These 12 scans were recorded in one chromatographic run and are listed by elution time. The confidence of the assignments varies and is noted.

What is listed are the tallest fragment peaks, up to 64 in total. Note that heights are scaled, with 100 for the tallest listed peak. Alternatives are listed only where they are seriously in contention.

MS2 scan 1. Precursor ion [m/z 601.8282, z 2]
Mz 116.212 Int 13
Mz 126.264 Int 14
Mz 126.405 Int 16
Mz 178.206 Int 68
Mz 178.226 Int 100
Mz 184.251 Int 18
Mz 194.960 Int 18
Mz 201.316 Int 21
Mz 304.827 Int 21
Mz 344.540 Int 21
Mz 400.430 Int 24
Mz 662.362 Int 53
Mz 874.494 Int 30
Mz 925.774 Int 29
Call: EAQVLGK[+114.0429]TSR (toss-up)
Precursor neutral mass: 1201.642 Da
Assignments:
662.362 y5
874.494 y7

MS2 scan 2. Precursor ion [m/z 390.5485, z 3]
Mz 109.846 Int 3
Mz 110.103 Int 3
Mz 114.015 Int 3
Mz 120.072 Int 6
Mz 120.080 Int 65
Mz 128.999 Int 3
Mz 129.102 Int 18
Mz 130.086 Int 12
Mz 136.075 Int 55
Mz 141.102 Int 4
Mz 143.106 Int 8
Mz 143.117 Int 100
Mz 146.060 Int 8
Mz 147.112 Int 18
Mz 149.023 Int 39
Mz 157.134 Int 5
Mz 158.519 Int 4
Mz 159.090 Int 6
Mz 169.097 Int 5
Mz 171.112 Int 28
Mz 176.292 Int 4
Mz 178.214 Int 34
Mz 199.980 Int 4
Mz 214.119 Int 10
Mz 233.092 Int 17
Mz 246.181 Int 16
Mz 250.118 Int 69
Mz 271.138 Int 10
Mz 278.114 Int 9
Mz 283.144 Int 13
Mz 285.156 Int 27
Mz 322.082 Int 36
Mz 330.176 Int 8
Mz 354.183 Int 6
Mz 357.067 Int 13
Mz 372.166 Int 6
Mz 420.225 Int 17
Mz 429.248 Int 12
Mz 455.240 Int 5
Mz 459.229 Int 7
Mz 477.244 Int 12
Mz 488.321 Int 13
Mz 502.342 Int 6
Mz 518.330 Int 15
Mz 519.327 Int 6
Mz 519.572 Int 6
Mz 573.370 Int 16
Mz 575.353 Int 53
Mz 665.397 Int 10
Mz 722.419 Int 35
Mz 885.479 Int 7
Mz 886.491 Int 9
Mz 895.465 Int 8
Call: AVNYFSK[+114.0429]VK (near certain)
Modified residues: a diglycine remnant of ubiquitin on K7
Calculated mass: 1168.6241 Da
Error: -0.3 ppm
Intensity explained: 62%
Taxon: Homo sapiens
Precursor neutral mass: 1168.624 Da
Assignments:
147.112 y1
246.181 y2
488.321 y3
575.353 y4
722.419 y5
885.479 y6
171.112 b2
285.156 b3
129.102 y1-18
130.086 y1-17
143.117 a2
214.119 internal VN
250.118 internal NY-28
278.114 internal NY
330.176 internal SK[+114.0429]
429.248 internal SK[+114.0429]V
477.244 internal FSK[+114.0429]
120.080 immonium F
136.075 immonium Y

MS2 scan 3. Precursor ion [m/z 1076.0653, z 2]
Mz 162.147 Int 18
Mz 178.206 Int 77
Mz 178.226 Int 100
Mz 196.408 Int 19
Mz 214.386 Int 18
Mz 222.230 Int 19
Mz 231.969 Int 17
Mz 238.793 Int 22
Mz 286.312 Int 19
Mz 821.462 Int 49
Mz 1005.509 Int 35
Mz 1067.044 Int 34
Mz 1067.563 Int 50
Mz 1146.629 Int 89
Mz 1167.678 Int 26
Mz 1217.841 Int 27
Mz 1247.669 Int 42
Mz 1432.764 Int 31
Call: [+42.0106]-AFK[+114.0429]DTGKTPVEPEVAIHR (long shot); [+42.0106]-AFKDTGK[+114.0429]TPVEPEVAIHR (long shot)
Localization is not certain.
Precursor neutral mass: 2150.116 Da
Assignments (best match):
821.462 y7
1146.629 y10
1247.669 y11
1432.764 y13
1005.509 b8
1067.044 prec-18^2
1067.563 prec-17^2

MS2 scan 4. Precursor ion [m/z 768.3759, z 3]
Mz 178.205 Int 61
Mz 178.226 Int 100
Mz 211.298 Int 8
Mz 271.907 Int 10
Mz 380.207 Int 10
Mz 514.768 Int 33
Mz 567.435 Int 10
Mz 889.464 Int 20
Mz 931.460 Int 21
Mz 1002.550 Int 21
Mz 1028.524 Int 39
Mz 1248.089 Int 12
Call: [+42.0106]-TGSNEFK[+114.0429]LNQPPEDGISSVK (toss-up)
Precursor neutral mass: 2302.106 Da
Assignments:
931.460 y9
1028.524 y10
514.768 y10^2

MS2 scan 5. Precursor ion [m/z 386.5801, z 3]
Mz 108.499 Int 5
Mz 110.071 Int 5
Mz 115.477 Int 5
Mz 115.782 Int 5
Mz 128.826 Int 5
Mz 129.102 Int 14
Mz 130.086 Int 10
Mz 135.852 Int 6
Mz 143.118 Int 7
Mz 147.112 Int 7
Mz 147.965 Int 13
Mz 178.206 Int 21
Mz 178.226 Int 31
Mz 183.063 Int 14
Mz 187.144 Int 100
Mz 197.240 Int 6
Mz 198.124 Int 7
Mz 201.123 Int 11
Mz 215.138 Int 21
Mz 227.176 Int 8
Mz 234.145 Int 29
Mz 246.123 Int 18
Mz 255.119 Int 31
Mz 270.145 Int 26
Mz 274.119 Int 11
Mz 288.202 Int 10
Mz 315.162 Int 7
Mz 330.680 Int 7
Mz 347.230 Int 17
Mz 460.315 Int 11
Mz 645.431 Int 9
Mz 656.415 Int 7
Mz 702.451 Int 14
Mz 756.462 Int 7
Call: TLLQK[+114.0429]LLSK (near certain)
Modified residues: a diglycine remnant of ubiquitin on K5
Calculated mass: 1156.7180 Da
Error: +0.4 ppm
Intensity explained: 48%
Taxon: Homo sapiens
Precursor neutral mass: 1156.718 Da
Assignments:
147.112 y1
234.145 y2
347.230 y3
460.315 y4
702.451 y5
215.138 b2
129.102 y1-18
130.086 y1-17
187.144 a2
201.123 internal LS
227.176 internal LL

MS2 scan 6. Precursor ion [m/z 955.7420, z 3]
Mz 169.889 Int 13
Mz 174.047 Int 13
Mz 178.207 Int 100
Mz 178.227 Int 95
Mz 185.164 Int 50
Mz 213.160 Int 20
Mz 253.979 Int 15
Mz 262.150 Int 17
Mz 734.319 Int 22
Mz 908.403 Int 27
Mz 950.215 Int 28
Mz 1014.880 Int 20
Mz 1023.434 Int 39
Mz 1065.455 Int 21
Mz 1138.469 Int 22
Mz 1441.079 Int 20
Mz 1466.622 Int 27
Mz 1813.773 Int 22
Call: LVFDDFC[+57.0215]DSSNVSNK[+114.0429]DSSEDDISR (very likely)
Modified residues: carbamidomethylation on C7 and a diglycine remnant of ubiquitin on K15
Calculated mass: 2864.2043 Da
Error: -0.0 ppm
Intensity explained: 39%
Taxon: Homo sapiens
Precursor neutral mass: 2864.204 Da
Assignments:
262.150 y2
734.319 y6
908.403 y8
1023.434 y9
1466.622 y12
1138.469 y19^2
213.160 b2
185.164 a2

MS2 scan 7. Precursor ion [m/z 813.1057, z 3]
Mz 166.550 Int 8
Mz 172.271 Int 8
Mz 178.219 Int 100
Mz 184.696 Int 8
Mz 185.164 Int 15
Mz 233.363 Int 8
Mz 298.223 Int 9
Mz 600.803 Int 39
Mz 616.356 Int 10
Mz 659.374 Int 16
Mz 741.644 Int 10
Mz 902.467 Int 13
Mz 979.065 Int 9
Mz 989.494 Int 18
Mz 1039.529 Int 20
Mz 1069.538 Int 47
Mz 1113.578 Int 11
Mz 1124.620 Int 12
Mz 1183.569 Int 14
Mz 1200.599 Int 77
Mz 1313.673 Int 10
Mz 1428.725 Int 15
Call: LVGQGASAVLLDLPNSGGEAQAK[+114.0429]K (very likely)
Modified residues: a diglycine remnant of ubiquitin on K23
Calculated mass: 2436.2973 Da
Error: -0.8 ppm
Intensity explained: 48%
Taxon: Homo sapiens
Precursor neutral mass: 2436.295 Da
Assignments:
659.374 y5
902.467 y8
989.494 y9
1200.599 y11
600.803 y11^2
1313.673 y12
1428.725 y13
1124.620 b12
1183.569 y11-17
185.164 a2

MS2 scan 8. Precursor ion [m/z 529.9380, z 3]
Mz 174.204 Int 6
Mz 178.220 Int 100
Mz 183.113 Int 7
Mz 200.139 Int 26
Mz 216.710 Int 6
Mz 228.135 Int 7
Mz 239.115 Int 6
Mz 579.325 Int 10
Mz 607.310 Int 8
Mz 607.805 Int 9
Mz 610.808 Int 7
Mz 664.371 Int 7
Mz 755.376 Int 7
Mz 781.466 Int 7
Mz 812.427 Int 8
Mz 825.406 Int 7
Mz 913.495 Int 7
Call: NLFFK[+114.0429]C[+57.0215]ELFQK (likely); NLFFKC[+57.0215]ELFQK[+114.0429] (long shot)
Localization is not certain.
Taxon: Homo sapiens
Precursor neutral mass: 1586.792 Da
Assignments (best match):
664.371 y5
607.310 y8^2
228.135 b2
200.139 a2

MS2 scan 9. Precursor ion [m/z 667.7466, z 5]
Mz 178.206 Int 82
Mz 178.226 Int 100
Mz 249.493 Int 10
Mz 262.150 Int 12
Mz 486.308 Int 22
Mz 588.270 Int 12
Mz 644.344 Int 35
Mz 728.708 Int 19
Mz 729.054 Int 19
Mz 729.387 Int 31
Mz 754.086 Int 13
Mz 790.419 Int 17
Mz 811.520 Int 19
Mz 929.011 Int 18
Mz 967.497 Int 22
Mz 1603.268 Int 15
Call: KLEC[+57.0215]LPPEPSPDDPESVK[+114.0429]IIFKLPNDSR (toss-up); KLEC[+57.0215]LPPEPSPDDPESVKIIFK[+114.0429]LPNDSR (long shot)
Localization is not certain.
Precursor neutral mass: 3333.697 Da
Assignments (best match):
262.150 y2
588.270 y5
929.011 y15^2
728.708 y18^3
644.344 b5
967.497 b8
486.308 internal FKLP

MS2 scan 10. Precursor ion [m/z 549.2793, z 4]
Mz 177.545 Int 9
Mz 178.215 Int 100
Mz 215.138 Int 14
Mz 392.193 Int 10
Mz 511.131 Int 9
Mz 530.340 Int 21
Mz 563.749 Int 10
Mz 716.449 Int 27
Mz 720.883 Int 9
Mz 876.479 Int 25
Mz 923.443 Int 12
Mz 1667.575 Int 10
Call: ELNARPMEVFMC[+57.0215]SVLK[+114.0429]R (toss-up)
Precursor neutral mass: 2193.088 Da
Assignments:
530.340 y3
716.449 y5
876.479 y6
923.443 b8-18
215.138 a2

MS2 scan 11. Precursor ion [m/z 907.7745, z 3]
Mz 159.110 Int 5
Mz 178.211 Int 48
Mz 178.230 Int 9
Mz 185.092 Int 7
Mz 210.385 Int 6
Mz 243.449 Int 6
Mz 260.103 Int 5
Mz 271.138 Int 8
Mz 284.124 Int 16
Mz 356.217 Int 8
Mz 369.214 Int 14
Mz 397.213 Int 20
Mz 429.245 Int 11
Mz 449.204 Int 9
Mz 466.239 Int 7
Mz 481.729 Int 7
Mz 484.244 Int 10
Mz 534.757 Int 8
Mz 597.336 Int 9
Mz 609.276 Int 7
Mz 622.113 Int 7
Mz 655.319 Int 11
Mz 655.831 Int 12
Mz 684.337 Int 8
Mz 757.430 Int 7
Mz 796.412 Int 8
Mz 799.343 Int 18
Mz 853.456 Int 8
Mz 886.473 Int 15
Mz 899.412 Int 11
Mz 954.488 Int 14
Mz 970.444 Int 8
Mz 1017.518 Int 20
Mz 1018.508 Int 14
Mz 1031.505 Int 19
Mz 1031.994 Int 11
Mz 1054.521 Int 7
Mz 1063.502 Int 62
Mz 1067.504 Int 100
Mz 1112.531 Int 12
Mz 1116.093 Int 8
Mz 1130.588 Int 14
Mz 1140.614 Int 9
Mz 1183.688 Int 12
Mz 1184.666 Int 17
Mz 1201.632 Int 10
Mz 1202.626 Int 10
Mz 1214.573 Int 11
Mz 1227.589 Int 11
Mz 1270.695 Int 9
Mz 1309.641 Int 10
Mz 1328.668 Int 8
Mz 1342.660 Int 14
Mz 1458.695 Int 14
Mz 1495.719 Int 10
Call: SPYTLDSLYWSVK[+114.0429]PASSSFGSEAK (very likely)
Modified residues: a diglycine remnant of ubiquitin on K13
Calculated mass: 2720.2970 Da
Error: +1.7 ppm
Intensity explained: 23%
Taxon: Homo sapiens
Precursor neutral mass: 2720.302 Da
Assignments:
899.412 y9
970.444 y10
1067.504 y11
1309.641 y12
655.319 y12^2
1495.719 y14
185.092 b2
449.204 b4
429.245 internal SVK[+114.0429]

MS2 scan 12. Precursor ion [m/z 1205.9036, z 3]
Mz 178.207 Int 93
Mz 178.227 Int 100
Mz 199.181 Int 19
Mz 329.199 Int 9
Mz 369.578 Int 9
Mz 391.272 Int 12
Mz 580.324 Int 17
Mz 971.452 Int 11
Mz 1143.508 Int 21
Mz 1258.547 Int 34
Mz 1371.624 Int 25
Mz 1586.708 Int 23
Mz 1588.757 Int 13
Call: LITETNC[+57.0215]QLWVVEEQSVSQIDGDFEDYK[+114.0429]R (toss-up)
Precursor neutral mass: 3614.689 Da
Assignments:
580.324 y3
971.452 y6
1143.508 y8
1258.547 y9
1371.624 y10
1586.708 y12
199.181 a2

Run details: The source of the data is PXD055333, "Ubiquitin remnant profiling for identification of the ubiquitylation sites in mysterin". Sample species: Homo sapiens. Experimental condition: strain: HEK293T; material: cells; genotype: mysterin ATPase mutant (K2426A/K2775A) overexpression; extract: K-ε-GG ubiquitin remnant peptide enrichment. Cleavage enzyme: trypsin. The instrument in this experiment was Orbitrap Fusion Lumos; ions were fragmented by HCD.